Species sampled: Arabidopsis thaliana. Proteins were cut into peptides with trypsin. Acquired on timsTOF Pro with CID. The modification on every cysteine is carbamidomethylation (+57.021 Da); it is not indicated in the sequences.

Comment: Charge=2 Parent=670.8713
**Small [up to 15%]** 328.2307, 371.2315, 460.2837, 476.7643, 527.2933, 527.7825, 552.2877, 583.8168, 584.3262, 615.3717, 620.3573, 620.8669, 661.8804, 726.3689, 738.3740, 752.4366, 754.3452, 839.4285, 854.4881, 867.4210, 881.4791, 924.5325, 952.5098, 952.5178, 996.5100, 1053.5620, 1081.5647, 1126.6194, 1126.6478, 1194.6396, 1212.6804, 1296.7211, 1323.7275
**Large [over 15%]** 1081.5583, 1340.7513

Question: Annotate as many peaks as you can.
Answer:
460.2837  y4
1126.6194  y9
620.3573  y10^2 +L
328.2307  b3 +TLL
615.3717  b5 +MR
752.4366  b6 +H
881.4791  b7 +E
952.5098  b8 +A
476.7643  b8^2
1081.5583  b9 +E
1194.6396  b10 +L
371.2315  y3-H2O
996.5100  y8-NH3
1053.5620  a9
661.8804  precursor-H2O^2
1340.7513  precursor

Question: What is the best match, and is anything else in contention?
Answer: TLLMRHEAELK
Match probability: 0.99